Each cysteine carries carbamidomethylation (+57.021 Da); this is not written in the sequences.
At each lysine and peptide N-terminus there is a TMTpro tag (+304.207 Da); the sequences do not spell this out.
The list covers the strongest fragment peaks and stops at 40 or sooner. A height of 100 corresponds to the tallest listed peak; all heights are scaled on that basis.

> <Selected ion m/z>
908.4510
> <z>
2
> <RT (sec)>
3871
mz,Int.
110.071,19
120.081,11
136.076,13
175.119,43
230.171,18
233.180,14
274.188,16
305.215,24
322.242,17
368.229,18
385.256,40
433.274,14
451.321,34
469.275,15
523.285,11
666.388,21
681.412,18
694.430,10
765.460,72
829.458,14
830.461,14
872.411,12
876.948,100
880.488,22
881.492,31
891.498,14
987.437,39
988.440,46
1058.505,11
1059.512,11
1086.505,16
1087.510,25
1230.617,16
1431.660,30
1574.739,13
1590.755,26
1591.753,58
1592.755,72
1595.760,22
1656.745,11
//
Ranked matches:
#1 W[Dioxidation]SFDDVPM[Oxidation]TPLR (confidence 85%)
Modified residues: dioxidation on W1 and oxidation on M8; Elemental formula: C75[13C]7H123N17[15N]2O25S; Monoisotopic mass: 1814.8834 Da; Cleavages seen: 7 of 11; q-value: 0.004; From protein: BRCA2 and CDKN1A-interacting protein (BCCIP, Q9P287); Neutral mass: 1814.887 Da; Residues whose order the peaks leave open: S2-F3, P7-T9, P10-L11
Fragment annotation:
| m/z | ion |
|---|---|
| 765.460 | y7-64 |
| 988.440 | b5 13C |
| 175.119 | y1 |
| 385.256 | y3 |
| 987.437 | b5 |
| 305.215 | cleaved tag |
| 880.488 | y8-64 |
| 666.388 | y6-64 |
| 368.229 | y3-17 |
| 1086.505 | b6 |
| 469.275 | y4-17 |
| 830.461 | y7 13C |
| 829.458 | y7 |
| 872.411 | b4 |
| 1059.512 | y9 |
| 1058.505 | a6 |
| 523.285 | b1 |
| 120.081 | immonium F |

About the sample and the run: Sample: Homo sapiens. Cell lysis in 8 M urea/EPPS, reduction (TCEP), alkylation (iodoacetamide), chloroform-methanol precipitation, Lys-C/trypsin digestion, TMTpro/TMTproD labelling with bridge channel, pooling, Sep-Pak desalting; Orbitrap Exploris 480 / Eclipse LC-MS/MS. Recorded for this sample: material: cells. Proteolytic enzyme: trypsin. Ions fragmented via HCD.